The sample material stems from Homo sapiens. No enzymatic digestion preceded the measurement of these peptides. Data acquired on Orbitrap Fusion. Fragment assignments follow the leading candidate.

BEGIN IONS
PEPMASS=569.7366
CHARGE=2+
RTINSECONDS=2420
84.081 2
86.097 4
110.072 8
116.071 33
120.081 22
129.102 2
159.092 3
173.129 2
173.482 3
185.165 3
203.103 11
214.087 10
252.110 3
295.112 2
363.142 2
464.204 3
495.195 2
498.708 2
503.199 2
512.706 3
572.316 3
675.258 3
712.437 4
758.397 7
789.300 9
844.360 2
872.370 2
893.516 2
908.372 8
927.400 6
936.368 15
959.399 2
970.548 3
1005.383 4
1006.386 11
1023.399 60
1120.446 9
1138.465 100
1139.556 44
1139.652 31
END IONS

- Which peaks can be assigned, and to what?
  116.07 = y1 +P; 203.10 = y2 +S; 844.36 = y7; 295.11 = b2 +FM[Oxidation]; 675.26 = b5 +DQH; 789.30 = b6 +N; 936.37 = b7 +F; 1023.40 = b8 +S; 927.40 = y8-CH4SO; 872.37 = b7-CH4SO; 959.40 = b8-CH4SO; 1005.38 = b8-H2O; 503.20 = b8-H2O++; 908.37 = a7; 1138.47 = precursor; 252.11 = int(HN); 495.20 = int(DQHN); 110.07 = immonium H; 120.08 = immonium F

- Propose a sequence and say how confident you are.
  FM[Oxidation]DQHNFSP
Confidence: very high, 99%

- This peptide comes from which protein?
  Receptor-type tyrosine-protein phosphatase kappa (PTPRK, Q15262), residues 821 to 829.